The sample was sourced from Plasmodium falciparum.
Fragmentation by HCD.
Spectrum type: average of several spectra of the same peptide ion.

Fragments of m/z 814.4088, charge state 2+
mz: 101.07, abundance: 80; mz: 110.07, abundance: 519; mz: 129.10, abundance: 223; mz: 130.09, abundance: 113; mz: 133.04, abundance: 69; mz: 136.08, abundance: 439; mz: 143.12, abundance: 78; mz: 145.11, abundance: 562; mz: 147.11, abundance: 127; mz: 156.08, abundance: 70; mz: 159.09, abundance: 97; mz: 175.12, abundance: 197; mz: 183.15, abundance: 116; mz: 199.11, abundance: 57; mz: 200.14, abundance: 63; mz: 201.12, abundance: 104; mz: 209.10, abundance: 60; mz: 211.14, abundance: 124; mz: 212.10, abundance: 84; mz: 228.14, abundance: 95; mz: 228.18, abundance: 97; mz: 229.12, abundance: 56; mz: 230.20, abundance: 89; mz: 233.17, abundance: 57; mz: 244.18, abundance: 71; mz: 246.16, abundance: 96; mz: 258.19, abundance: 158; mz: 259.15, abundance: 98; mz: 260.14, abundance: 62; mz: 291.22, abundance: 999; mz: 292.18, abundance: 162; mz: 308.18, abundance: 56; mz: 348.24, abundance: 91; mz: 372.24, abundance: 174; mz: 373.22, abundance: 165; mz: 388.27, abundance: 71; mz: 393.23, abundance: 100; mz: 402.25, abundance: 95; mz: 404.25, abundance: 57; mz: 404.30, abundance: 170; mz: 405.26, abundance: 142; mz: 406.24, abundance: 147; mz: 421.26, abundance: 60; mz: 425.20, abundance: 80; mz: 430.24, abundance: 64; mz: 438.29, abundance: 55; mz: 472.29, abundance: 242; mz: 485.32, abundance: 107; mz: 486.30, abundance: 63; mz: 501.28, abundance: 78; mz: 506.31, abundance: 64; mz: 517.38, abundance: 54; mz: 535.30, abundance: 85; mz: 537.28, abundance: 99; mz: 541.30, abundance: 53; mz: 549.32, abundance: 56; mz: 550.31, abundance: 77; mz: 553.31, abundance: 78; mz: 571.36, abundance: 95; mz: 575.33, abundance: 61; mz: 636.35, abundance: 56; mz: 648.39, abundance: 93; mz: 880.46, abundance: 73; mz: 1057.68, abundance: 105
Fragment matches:
y1 +K[iTRAQ4plex]: 291.22
y2 +D: 406.24
y3 +M: 537.28
y4 +V: 636.35
b1 +[iTRAQ4plex]-T: 246.16
b2 +F: 393.23
b3 +I: 506.31
immonium C(cam): 133.04
immonium Y: 136.08
cleaved tag: 145.11
Candidates: {"[iTRAQ4plex]-TFIC[Carbamidomethyl]YYVMDK[iTRAQ4plex]": "99%"}
Chemical formula: C70[13C]6H114N14[15N]2O19S2